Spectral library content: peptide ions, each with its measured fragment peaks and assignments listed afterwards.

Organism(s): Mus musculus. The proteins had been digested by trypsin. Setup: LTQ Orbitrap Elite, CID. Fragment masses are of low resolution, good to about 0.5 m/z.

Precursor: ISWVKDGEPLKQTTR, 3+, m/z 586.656
mz:289.86, RelativeIntensity:10
mz:315.16, RelativeIntensity:29
mz:369.20, RelativeIntensity:11
mz:382.87, RelativeIntensity:10
mz:388.45, RelativeIntensity:30
mz:422.34, RelativeIntensity:36, ion:y7++
mz:450.73, RelativeIntensity:14
mz:457.04, RelativeIntensity:13
mz:458.28, RelativeIntensity:11
mz:505.36, RelativeIntensity:28, ion:y4
mz:506.24, RelativeIntensity:11, ion:y4 isotope
mz:512.33, RelativeIntensity:35
mz:514.49, RelativeIntensity:10
mz:515.42, RelativeIntensity:41, ion:y9++
mz:518.15, RelativeIntensity:12
mz:520.21, RelativeIntensity:71, ion:y13+++
mz:531.42, RelativeIntensity:18
mz:537.32, RelativeIntensity:9
mz:541.22, RelativeIntensity:15
mz:543.33, RelativeIntensity:22
mz:544.91, RelativeIntensity:21
mz:549.22, RelativeIntensity:100, ion:y14+++
mz:552.25, RelativeIntensity:23
mz:554.16, RelativeIntensity:22
mz:556.26, RelativeIntensity:20
mz:558.55, RelativeIntensity:9
mz:560.47, RelativeIntensity:19
mz:561.57, RelativeIntensity:11
mz:562.64, RelativeIntensity:16
mz:563.54, RelativeIntensity:21, ion:b10++
mz:565.87, RelativeIntensity:74
mz:568.52, RelativeIntensity:26
mz:569.34, RelativeIntensity:30
mz:570.26, RelativeIntensity:17
mz:571.07, RelativeIntensity:30
mz:572.72, RelativeIntensity:96, ion:y10++
mz:574.31, RelativeIntensity:21
mz:575.25, RelativeIntensity:39
mz:576.26, RelativeIntensity:13
mz:577.66, RelativeIntensity:100
mz:605.00, RelativeIntensity:16
mz:628.47, RelativeIntensity:69
mz:629.44, RelativeIntensity:21
mz:630.44, RelativeIntensity:10
mz:632.02, RelativeIntensity:9
mz:633.51, RelativeIntensity:16, ion:y5
mz:635.80, RelativeIntensity:17
mz:636.98, RelativeIntensity:46, ion:y11++
mz:637.71, RelativeIntensity:16
mz:640.29, RelativeIntensity:13
mz:645.63, RelativeIntensity:10
mz:650.69, RelativeIntensity:10
mz:652.36, RelativeIntensity:16
mz:655.96, RelativeIntensity:9
mz:661.96, RelativeIntensity:23
mz:663.98, RelativeIntensity:17
mz:671.86, RelativeIntensity:10
mz:674.54, RelativeIntensity:20
mz:675.60, RelativeIntensity:20
mz:676.71, RelativeIntensity:13
mz:677.51, RelativeIntensity:16
mz:678.57, RelativeIntensity:16
mz:680.88, RelativeIntensity:33
mz:684.33, RelativeIntensity:42
mz:686.69, RelativeIntensity:55, ion:y12++
mz:689.39, RelativeIntensity:13
mz:690.00, RelativeIntensity:15
mz:692.38, RelativeIntensity:14
mz:694.04, RelativeIntensity:9
mz:699.15, RelativeIntensity:10
mz:703.06, RelativeIntensity:9
mz:704.46, RelativeIntensity:11
mz:706.36, RelativeIntensity:10
mz:708.45, RelativeIntensity:11
mz:711.39, RelativeIntensity:9
mz:712.54, RelativeIntensity:10
mz:717.48, RelativeIntensity:11
mz:720.62, RelativeIntensity:9
mz:723.36, RelativeIntensity:13
mz:729.59, RelativeIntensity:23
mz:731.44, RelativeIntensity:13
mz:734.24, RelativeIntensity:12
mz:735.63, RelativeIntensity:22
mz:749.23, RelativeIntensity:34
mz:755.07, RelativeIntensity:11
mz:758.75, RelativeIntensity:24
mz:759.77, RelativeIntensity:11
mz:767.62, RelativeIntensity:17
mz:768.58, RelativeIntensity:20
mz:776.60, RelativeIntensity:58
mz:777.58, RelativeIntensity:43
mz:779.08, RelativeIntensity:23
mz:779.87, RelativeIntensity:69, ion:y13++
mz:785.80, RelativeIntensity:27
mz:791.67, RelativeIntensity:9
mz:815.56, RelativeIntensity:9
mz:823.43, RelativeIntensity:38, ion:y14++
mz:849.85, RelativeIntensity:18
mz:858.52, RelativeIntensity:83
mz:915.58, RelativeIntensity:10, ion:b8
Estimated probability: 99%